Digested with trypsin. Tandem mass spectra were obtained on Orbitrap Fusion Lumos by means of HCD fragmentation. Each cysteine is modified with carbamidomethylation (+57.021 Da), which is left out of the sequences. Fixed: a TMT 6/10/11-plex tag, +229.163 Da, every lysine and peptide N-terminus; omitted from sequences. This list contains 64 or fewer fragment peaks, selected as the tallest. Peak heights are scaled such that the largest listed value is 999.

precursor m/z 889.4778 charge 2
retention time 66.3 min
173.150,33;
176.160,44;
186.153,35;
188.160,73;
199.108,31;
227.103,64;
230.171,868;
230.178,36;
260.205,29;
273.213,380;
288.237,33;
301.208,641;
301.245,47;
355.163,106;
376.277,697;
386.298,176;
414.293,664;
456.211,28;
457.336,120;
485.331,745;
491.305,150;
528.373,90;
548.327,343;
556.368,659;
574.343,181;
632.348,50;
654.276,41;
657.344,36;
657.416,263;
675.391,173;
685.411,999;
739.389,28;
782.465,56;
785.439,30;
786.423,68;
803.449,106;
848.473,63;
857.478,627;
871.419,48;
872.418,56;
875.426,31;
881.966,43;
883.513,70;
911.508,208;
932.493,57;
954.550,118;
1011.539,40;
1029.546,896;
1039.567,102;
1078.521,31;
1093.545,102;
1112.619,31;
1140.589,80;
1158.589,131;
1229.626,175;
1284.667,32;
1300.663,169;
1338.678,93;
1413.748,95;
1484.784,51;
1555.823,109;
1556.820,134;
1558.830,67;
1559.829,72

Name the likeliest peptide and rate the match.
1) ALAAEPEQTM(ox)DK (0.99)

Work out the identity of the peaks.
376.277 = y1, 491.305 = y2, 739.389 = y4, 1093.545 = y7, 301.208 = b1, 414.293 = b2, 485.331 = b3, 556.368 = b4, 685.411 = b5, 782.465 = b6, 911.508 = b7, 1039.567 = b8, 574.343 = y3-64, 675.391 = y4-64, 803.449 = y5-64, 932.493 = y6-64, 1029.546 = y7-64, 1158.589 = y8-64, 1229.626 = y9-64, 1300.663 = y10-64, 1413.748 = y11-64, 1338.678 = b11-64, 273.213 = a1, 386.298 = a2, 457.336 = a3, 528.373 = a4, 657.416 = a5, 883.513 = a7, 857.478 = prec-64(2+), 199.108 = internal EP-28, 227.103 = internal EP, 355.163 = internal PEQ, 456.211 = internal PEQT, 230.171 = cleaved tag

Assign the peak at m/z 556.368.
At m/z 556.368: b4, corresponding to the first 4 residues (ALAA), charge 1+.